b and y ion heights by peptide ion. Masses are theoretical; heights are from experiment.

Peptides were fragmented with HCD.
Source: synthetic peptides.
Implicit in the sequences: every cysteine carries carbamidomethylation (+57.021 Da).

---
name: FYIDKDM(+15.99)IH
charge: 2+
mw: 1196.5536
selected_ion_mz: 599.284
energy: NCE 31
mz_array: [156.077,269.161,311.139,330.163,387.676,416.196,424.223,444.218,525.750,531.223,539.250,659.318,774.345,782.372,887.429,929.407,1042.491,1050.492]
intensity_array: [990,80,1000,90,110,110,70,380,360,170,70,280,740,130,870,110,80,110]
assignment: ["y1","y2","b2","y5^2","y6^2","y3","b3","y7^2","y8^2","y4","b4","y5","y6","b6","y7","b7","b8","y8"]

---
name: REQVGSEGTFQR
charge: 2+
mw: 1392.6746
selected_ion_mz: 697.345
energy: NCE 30
mz_array: [175.119,286.151,414.210,472.725,513.278,608.315,786.374,843.396,881.411,944.443,980.480,1091.512,1108.538,1219.570,1237.581]
intensity_array: [710,550,60,70,220,1000,840,200,320,420,250,660,340,770,450]
assignment: ["y1","b2","b3","b9^2","b4","y5","b7","b8","y8","b9","y9","b10","y10","b11","y11"]

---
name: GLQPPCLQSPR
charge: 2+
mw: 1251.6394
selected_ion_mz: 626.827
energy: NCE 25
mz_array: [171.113,272.172,299.171,359.204,396.224,429.219,477.745,487.262,541.774,857.430,954.483]
intensity_array: [80,20,120,40,20,30,1000,20,30,90,640]
assignment: ["b2","y2","b3","y3","b4","y7^2","y8^2","y4","y9^2","y7","y8"]

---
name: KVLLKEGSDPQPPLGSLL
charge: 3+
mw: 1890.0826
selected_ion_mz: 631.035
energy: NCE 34
mz_array: [132.102,228.171,245.186,332.218,341.255,389.239,454.339,485.782,534.308,582.434,598.338,646.864,695.390,696.429,751.932,780.443,823.959,880.501,970.557,1067.609,1195.668,1292.721]
intensity_array: [590,60,280,10,80,20,120,130,60,40,1000,240,70,240,80,100,170,40,200,40,270,10]
assignment: ["y1","b2","y2","y3","b3","y4","b4","b9^2","b10^2","b5","b11^2","b12^2","b13^2","y7","b14^2","b15^2","b16^2","b17^2","b9","b10","b11","b12"]

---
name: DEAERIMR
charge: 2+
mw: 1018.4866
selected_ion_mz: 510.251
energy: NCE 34
mz_array: [175.119,245.077,288.176,306.159,316.114,352.697,388.216,419.243,452.737,714.342,845.382]
intensity_array: [560,240,200,70,40,10,370,80,1000,40,60]
assignment: ["y1","b2","y4^2","y2","b3","y5^2","y6^2","y3","y7^2","b6","b7"]

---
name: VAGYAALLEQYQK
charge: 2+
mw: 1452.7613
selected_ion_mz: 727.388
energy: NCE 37
mz_array: [147.113,171.113,228.134,275.171,391.198,438.235,462.235,533.272,566.293,646.356,695.336,808.420,921.504,992.541,1063.578,1226.642,1283.663,1354.700]
intensity_array: [230,1000,960,310,40,620,50,40,400,30,520,550,330,420,330,40,120,30]
assignment: ["y1","b2","b3","y2","b4","y3","b5","b6","y4","b7","y5","y6","y7","y8","y9","y10","y11","y12"]

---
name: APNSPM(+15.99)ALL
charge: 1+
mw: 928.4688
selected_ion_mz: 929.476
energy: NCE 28
mz_array: [169.097,283.140,370.172,467.225,560.311,614.260,647.343,685.297,761.386,798.381,858.439]
intensity_array: [30,30,150,50,1000,260,160,360,30,730,160]
assignment: ["b2","b3","b4","b5","y5","b6","y6","b7","y7","b8","y8"]

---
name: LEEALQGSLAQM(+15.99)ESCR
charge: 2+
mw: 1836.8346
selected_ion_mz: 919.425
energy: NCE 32
mz_array: [175.119,243.134,335.150,372.177,422.182,443.214,551.224,556.298,641.779,684.356,698.260,741.378,826.318,828.410,897.355,941.494,1010.439,1097.471,1154.493,1282.551,1395.635,1466.673,1595.715]
intensity_array: [90,680,80,440,220,610,140,150,20,50,170,30,280,40,480,20,210,210,1000,520,160,60,60]
assignment: ["y1","b2","y2","b3","y3","b4","y4","b5","y11^2","b6","y5","b7","y6","b8","y7","b9","y8","y9","y10","y11","y12","y13","y14"]

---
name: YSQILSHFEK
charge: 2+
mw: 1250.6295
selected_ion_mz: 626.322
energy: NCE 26
mz_array: [147.113,251.103,276.155,379.161,423.224,501.274,544.790,560.283,605.329,647.315,692.361,760.399,829.420,873.483,976.489,1001.541,1088.573,1105.531]
intensity_array: [180,170,90,360,140,420,530,150,70,630,20,1000,60,730,60,310,190,200]
assignment: ["y1","b2","y2","b3","y3","y8^2","y9^2","y4","b5","y5","b6","y6","b7","y7","b8","y8","y9","b9"]

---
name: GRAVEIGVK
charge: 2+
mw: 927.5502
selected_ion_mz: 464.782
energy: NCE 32
mz_array: [147.113,246.181,303.203,313.685,342.195,384.235,416.287,513.278,545.329,626.362,683.383,715.435,782.452]
intensity_array: [510,100,120,20,30,40,150,520,30,110,1000,70,390]
assignment: ["y1","y2","y3","b6^2","b7^2","b4","y4","b5","y5","b6","b7","y7","b8"]

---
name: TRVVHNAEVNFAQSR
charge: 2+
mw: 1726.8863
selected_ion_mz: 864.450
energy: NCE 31
mz_array: [175.119,258.156,560.797,634.331,636.808,821.426,907.474,1021.506,1135.549,1272.608]
intensity_array: [1000,333,333,667,333,667,667,667,1000,667]
assignment: ["y1","b2","b10^2","b11^2","y11^2","y7","b8","y9","y10","y11"]

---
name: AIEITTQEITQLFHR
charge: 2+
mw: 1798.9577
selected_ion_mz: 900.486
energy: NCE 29
mz_array: [175.119,185.128,312.178,314.171,427.255,459.246,528.303,572.330,586.315,629.350,636.838,687.362,700.389,743.904,757.409,801.437,808.426,886.452,914.521,999.536,1043.563,1100.583,1171.622,1272.670,1341.726,1373.717,1486.801,1615.844,1625.853]
intensity_array: [250,430,350,1000,190,340,160,250,40,30,150,300,220,370,70,580,400,180,410,60,570,50,450,580,70,800,140,90,50]
assignment: ["y1","b2","y2","b3","b4","y3","b5","y4","y9^2","b6","y10^2","y11^2","y5","y12^2","b7","y6","y13^2","b8","y7","b9","y8","b10","y9","y10","b12","y11","y12","y13","b14"]

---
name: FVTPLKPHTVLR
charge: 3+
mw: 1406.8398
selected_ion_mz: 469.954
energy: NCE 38
mz_array: [175.119,247.144,288.203,313.193,361.719,387.271,425.767,482.309,488.319,530.835,581.359,625.378,722.431,850.526,963.610,1060.663]
intensity_array: [110,170,30,70,110,40,100,20,110,80,30,100,1000,110,70,20]
assignment: ["y1","b2","y2","y5^2","y6^2","y3","y7^2","y8^2","y4","y9^2","y10^2","y5","y6","y7","y8","y9"]